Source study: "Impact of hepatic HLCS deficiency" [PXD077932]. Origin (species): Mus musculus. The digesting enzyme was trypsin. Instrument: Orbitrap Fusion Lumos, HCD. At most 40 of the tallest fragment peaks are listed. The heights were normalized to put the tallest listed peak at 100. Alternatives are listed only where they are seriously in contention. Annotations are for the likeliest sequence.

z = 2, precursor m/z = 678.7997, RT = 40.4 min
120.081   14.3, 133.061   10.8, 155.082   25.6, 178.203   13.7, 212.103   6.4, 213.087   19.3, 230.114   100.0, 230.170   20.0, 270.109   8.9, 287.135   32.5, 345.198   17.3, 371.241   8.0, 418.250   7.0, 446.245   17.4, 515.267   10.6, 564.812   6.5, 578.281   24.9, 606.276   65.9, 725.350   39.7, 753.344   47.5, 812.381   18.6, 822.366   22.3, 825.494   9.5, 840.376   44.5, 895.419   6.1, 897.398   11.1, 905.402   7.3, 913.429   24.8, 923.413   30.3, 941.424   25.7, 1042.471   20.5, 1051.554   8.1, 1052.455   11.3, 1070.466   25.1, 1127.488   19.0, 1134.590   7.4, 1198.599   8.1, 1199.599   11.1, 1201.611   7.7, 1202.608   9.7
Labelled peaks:
mz,ion
133.061,y1 +N
230.114,y2 +P
287.135,y3 +G
345.198,b1 +(tmt)-D
446.245,b2 +T
606.276,b3 +C(cam)
753.344,b4 +F
840.376,b5 +S
941.424,b6 +T
1070.466,b7 +E
1127.488,b8 +G
212.103,y2-18
213.087,y2-17
270.109,y3-17
822.366,b5-18
923.413,b6-18
1052.455,b7-18
418.250,a2
578.281,a3
725.350,a4
812.381,a5
913.429,a6
1042.471,a7
155.082,internal GP
120.081,F immonium
230.170,intact tag
Proposed peptide: (tmt)-DTC(cam)FSTEGPN, almost certain
Matched intensity: 85%
Bonds covered: 9 of 9
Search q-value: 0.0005
Protein's organism: Mus musculus
Cleavage: one end was not made by the enzyme